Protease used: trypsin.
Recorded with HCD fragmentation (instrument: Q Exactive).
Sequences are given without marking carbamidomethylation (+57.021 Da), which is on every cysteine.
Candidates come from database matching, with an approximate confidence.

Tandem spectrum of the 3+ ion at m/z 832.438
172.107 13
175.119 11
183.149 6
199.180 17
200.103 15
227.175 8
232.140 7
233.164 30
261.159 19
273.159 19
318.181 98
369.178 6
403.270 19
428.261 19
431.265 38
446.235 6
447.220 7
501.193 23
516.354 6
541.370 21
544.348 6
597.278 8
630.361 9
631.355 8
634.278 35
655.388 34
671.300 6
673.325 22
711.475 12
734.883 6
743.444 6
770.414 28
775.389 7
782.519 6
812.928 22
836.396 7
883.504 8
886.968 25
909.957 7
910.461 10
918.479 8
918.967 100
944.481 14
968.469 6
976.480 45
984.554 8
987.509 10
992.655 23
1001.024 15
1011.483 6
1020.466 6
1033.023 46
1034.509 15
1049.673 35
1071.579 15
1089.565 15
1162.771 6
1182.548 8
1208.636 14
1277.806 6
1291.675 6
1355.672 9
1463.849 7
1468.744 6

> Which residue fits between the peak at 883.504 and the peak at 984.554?
The gap comes to 101.050. The residue that fits is threonine (T), residue mass 101.048.

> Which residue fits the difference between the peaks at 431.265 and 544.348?
The spacing of 113.083 matches leucine or isoleucine (L/I), whose residue mass is 113.084.

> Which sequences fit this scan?
GLFIIDPDGVIM[Oxidation]HSTIN[Deamidated]NLPVGR, firm, 98%

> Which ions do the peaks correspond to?
| m/z | ion |
|---|---|
| 175.12 | y1 |
| 199.18 | internal-II-CO |
| 227.18 | internal-II |
| 232.14 | y2 |
| 233.16 | internal-LF-CO |
| 261.16 | internal-LF |
| 318.18 | b3 |
| 369.18 | internal-PDGV |
| 403.27 | a4 |
| 428.26 | y4 |
| 431.27 | b4 |
| 516.35 | a5 |
| 544.35 | b5 |
| 655.39 | y6 |
| 734.88 | y13(2+) |
| 770.41 | y7 |
| 812.93 | y15(2+) |
| 883.50 | y8 |
| 886.97 | y17-CH4SO(2+) |
| 909.96 | y17-H2O(2+) |
| 910.46 | b9-H2O |
| 918.97 | y17(2+) |
| 944.48 | y18-CH4SO(2+) |
| 976.48 | y18(2+) |
| 984.55 | y9 |
| 1001.02 | y19-CH4SO(2+) |
| 1033.02 | y19(2+) |
| 1071.58 | y10 |
| 1089.57 | y20(2+) |
| 1208.64 | y11 |
| 1291.68 | y12-CH4SO |
| 1355.67 | y12 |
| 1468.74 | y13 |